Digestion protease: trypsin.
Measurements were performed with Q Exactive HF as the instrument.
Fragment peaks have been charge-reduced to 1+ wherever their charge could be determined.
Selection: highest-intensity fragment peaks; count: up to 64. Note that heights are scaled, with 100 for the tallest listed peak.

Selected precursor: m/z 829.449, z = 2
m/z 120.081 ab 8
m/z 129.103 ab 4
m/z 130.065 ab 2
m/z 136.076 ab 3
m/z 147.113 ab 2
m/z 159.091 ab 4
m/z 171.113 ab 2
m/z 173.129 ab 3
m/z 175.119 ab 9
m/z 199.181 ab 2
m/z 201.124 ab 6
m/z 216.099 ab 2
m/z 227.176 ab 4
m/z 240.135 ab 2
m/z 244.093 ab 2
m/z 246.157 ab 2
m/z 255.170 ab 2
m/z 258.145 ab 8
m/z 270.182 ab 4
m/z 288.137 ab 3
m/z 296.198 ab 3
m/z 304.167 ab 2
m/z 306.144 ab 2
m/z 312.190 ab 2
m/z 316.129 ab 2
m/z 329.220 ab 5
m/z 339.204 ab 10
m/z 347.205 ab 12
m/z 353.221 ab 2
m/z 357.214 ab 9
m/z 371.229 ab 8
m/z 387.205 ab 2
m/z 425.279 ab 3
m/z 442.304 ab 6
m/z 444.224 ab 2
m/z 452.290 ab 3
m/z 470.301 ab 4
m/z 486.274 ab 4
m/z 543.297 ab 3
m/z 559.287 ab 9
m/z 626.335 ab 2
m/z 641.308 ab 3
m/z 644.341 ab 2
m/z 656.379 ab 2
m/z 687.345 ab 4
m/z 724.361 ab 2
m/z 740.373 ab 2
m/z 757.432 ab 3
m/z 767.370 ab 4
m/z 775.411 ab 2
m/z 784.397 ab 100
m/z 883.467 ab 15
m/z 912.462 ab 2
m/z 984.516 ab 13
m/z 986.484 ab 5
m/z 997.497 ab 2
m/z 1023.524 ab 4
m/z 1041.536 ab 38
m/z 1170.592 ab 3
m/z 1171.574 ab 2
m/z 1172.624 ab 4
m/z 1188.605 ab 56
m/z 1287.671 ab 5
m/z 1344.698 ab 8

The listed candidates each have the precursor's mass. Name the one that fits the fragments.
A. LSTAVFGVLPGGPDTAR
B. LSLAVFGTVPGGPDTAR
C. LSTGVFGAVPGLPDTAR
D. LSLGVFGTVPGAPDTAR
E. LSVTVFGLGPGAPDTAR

D
b and y ions matched: 6 for A, 6 for B, 5 for C, 16 for D and 7 for E.

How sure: 99%
Interpreted peaks: 784.397 y8 | 1188.605 y12 | 1041.536 y11 | 883.467 y9 | 984.516 y10 | 347.205 y3 | 175.119 y1 | 559.287 y5 | 357.214 internal-SLGV | 371.229 b4 | 120.081 Imm-F | 1344.698 y14 | 258.145 internal-SLG | 442.304 a5 | 201.124 b2 | 1287.671 y13 | 767.370 y8-NH3 | 470.301 b5 | 270.182 internal-LGV | 687.345 y7 | 1023.524 y11-H2O | 452.290 b5-H2O | 296.198 b3-H2O | 173.129 a2 | 288.137 internal-FGT-H2O | 757.432 b8-H2O | 1170.592 y12-H2O | 1171.574 y12-NH3 | 353.221 b4-H2O | 171.113 internal-LG | 246.157 y2 | 240.135 internal-SLG-H2O | 644.341 y13++ | 304.167 internal-GVF | 656.379 b7-H2O | 444.224 y4-H2O | 306.144 internal-FGT